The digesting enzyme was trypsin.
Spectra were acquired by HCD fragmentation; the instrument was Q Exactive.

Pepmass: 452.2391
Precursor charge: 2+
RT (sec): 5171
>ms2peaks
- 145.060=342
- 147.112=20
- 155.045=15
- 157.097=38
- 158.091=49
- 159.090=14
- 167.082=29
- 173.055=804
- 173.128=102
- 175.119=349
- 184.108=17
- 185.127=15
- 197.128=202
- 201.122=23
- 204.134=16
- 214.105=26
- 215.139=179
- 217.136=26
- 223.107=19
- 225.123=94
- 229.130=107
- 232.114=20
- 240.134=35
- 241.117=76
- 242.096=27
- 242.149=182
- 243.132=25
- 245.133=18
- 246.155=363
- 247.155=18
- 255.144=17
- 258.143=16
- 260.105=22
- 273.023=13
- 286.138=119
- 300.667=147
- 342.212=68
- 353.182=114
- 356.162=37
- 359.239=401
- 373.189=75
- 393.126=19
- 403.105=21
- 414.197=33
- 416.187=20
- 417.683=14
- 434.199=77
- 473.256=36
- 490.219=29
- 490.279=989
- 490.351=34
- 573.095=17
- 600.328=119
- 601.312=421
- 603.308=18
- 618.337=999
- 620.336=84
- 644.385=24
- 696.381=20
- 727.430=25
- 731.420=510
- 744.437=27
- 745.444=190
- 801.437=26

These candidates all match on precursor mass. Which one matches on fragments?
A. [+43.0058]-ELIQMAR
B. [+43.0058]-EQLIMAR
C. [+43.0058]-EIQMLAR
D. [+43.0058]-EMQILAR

Answer: C, [+43.0058]-EIQMLAR.

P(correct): 0.90
Peaks accounted for: 145.06 [a1+], 158.09 [y1-NH3+], 173.06 [b1+], 175.12 [y1+], 185.13 [internal LA], 217.14 [internal ML-CO], 229.13 [y2-NH3+], 242.15 [internal IQ], 245.13 [internal ML], 246.16 [y2+], 258.14 [a2+], 260.11 [internal QM], 286.14 [b2+], 342.21 [y3-NH3+], 359.24 [y3+], 373.19 [internal IQM], 414.20 [b3+], 473.26 [y4-NH3+], 490.28 [y4+], 601.31 [y5-NH3+], 618.34 [y5+], 731.42 [y6+]